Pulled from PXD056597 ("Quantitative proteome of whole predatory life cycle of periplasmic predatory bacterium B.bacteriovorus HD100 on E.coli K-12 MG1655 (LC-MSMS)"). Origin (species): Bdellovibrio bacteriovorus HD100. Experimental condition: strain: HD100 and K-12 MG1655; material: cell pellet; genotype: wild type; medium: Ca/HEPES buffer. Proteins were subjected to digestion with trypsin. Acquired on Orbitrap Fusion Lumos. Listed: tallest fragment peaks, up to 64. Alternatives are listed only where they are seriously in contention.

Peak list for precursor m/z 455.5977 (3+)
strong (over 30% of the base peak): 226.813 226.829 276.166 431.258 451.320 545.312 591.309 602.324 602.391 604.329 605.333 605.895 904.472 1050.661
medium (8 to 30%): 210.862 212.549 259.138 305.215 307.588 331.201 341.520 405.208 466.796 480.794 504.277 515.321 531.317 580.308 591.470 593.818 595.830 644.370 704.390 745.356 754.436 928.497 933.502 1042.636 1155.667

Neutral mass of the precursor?
The calculation (m/z − 1.00728) × 3 returns 1363.771 Da.

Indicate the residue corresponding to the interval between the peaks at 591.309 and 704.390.
Here the gap is 113.081, a match for leucine or isoleucine (L/I) with its residue mass of 113.084.

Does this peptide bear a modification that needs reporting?
Yes. Modification entry: a TMTpro tag on the N-terminus.

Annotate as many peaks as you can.
276.166 y2; 405.208 y3; 504.277 y4; 591.309 y5; 704.390 y6; 904.472 y8; 331.201 b3²⁺; 431.258 b5²⁺; 480.794 b6²⁺; 545.312 b7²⁺; 259.138 y2-NH3; 515.321 b2-NH3; 644.370 b3-NH3; 305.215 cleaved tag

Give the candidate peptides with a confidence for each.
[TMTpro]-RAELSVETR (0.99)

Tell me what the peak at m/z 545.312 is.
The peak at m/z 545.312 comes from b7²⁺, that is, the first 7 residues (RAELSVE), charge 2+.

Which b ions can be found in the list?
b3, b5, b6 and b7.